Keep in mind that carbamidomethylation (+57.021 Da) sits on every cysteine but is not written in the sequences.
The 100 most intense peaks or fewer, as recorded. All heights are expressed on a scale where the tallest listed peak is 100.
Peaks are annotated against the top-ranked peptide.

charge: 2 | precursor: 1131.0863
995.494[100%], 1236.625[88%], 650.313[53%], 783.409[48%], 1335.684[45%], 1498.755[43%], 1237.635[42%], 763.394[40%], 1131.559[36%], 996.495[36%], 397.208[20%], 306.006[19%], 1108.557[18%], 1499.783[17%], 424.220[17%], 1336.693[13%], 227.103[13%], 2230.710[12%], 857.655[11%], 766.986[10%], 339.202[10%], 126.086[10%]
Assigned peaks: 783.409 = y7, 995.494 = y9, 1108.557 = y10, 1236.625 = y12, 1335.684 = y13, 1498.755 = y14, 424.220 = b5, 650.313 = b7, 763.394 = b8, 227.103 = int PE, 339.202 = int ALGP, 397.208 = int LGPE, 996.495 = y9 M+1, 1237.635 = y12 M+1, 1336.693 = y13 M+1
Possible sequences:
- (pyro)-QAALGPELYVGALPDHVEGVSR, probability 90%
Chemical formula: C101H157N27O32 | Theoretical neutral mass: 2260.1488 Da | Precursor error: +4.1 ppm | Bonds covered: 8 of 21 | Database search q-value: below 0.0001 | Protein: Sugar transporter (BruAb2_0291, Q579F9) | Position in protein: 214-235 | Neutral mass: 2260.158 Da | Residues the ladder does not order: Q1-G5, P6-E7, G11-A12, P14-D15, H16-R22

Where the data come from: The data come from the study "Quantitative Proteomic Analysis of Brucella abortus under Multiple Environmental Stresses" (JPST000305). The specimen is from Brucella abortus. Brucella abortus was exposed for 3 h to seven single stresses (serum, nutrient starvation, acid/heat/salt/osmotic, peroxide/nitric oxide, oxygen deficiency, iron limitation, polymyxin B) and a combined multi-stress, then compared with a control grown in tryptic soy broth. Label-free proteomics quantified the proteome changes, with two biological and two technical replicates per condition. Proteolysis: trypsin. Mass spectrometer: Q Exactive.